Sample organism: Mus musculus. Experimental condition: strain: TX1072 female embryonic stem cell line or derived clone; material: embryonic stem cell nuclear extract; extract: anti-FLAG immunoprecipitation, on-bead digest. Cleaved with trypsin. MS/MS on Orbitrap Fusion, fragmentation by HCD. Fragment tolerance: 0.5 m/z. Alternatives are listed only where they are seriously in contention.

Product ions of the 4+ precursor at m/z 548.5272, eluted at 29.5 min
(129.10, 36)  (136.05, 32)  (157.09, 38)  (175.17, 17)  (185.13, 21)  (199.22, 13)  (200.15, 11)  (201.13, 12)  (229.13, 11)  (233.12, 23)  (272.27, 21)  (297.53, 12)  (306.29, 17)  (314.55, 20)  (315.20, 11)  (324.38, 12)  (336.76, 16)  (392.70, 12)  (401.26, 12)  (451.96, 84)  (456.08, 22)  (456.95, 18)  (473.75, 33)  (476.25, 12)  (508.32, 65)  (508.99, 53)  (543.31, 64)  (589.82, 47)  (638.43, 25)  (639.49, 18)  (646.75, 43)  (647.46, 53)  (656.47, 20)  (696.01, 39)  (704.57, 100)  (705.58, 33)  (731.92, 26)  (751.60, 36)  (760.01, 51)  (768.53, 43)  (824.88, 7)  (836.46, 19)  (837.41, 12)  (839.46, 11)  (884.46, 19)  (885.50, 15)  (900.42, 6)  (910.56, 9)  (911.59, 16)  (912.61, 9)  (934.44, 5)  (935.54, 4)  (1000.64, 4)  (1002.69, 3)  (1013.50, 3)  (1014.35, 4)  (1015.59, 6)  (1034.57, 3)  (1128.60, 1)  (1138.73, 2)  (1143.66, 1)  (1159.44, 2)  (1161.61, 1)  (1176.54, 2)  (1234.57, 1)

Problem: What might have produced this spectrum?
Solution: AKNNDLQDNYLTELNRNR, 0.99

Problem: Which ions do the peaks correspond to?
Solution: immonium Y = 136.05 | y(1) = 175.17 | b(5)++ or y(2)-NH3 = 272.27 | y(5)++ = 336.76 | y(6)++ = 401.26 | y(7)++ = 451.96 | y(8)++ = 508.32 | b(5) = 543.31 | y(9)++ = 589.82 | y(10)++ = 646.75 | b(6) = 656.47 | b(12)++ = 696.01 | y(11)++ = 704.57 | b(13)-H2O++ = 751.60 | y(12)++ = 768.53 | y(13)++ = 824.88 | y(7)-H2O = 884.46 | b(9) = 1013.50 | y(8) = 1015.59 | b(10) = 1176.54